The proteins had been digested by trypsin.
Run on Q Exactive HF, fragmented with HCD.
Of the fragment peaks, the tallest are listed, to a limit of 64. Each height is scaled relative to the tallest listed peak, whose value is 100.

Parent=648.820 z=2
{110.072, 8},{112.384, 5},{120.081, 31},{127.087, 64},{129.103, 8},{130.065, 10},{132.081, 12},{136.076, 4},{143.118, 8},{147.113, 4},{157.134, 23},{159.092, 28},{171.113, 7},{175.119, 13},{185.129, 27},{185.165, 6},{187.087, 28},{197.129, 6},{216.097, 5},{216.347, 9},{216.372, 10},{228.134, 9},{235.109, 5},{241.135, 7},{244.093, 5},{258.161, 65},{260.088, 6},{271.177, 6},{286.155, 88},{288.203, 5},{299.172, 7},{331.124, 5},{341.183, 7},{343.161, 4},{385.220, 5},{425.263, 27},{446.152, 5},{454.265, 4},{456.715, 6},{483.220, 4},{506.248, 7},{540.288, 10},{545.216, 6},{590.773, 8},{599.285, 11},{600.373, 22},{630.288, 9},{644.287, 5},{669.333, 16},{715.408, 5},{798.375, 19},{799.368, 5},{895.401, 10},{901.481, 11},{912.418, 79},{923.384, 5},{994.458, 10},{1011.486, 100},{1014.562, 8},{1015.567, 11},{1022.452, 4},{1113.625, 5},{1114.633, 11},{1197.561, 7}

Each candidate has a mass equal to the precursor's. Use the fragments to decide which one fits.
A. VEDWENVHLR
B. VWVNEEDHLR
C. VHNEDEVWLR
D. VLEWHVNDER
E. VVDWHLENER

Answer: B

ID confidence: firm
Peak annotations: y1 = 175.119 | y2 = 288.203 | y3 = 425.263 | y4 = 540.288 | y5 = 669.333 | y6 = 798.375 | y7 = 912.418 | y7^2 = 456.715 | y8 = 1011.486 | y8^2 = 506.248 | y9 = 1197.561 | y9^2 = 599.285 | b2 = 286.155 | b3 = 385.220 | y2-NH3 = 271.177 | y8-NH3 = 994.458 | y9-NH3^2 = 590.773 | a2 = 258.161 | int NE-CO = 216.097 | int NE = 244.093 | int VNE = 343.161 | imm H = 110.072 | imm W = 159.092